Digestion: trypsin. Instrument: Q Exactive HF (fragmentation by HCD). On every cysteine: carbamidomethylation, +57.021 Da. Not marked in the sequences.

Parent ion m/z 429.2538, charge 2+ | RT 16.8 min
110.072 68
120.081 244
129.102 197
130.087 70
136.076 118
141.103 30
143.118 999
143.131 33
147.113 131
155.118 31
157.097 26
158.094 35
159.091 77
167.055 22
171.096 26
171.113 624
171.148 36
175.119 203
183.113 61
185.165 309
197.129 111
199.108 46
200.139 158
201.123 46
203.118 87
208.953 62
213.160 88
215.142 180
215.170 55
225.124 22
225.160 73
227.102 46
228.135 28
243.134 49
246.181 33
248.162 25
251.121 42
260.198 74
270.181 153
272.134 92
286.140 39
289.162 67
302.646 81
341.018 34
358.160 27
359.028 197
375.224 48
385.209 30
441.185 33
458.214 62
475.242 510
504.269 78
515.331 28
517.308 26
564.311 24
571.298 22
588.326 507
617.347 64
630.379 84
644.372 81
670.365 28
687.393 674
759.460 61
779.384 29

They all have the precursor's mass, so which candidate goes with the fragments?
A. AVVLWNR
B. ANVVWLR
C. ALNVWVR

A. For the b and y ions, the match counts are 7 for A, 1 for B and 1 for C.

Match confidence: very strong, 98%
Peak annotations:
143.118: a2
158.094: y1-NH3
159.091: imm. W
171.113: b2
175.119: y1
185.165: VL-CO internal
213.160: VL internal
270.181: b3
272.134: y2-NH3
289.162: y2
458.214: y3-NH3
475.242: y3
571.298: y4-NH3
588.326: y4
670.365: y5-NH3
687.393: y5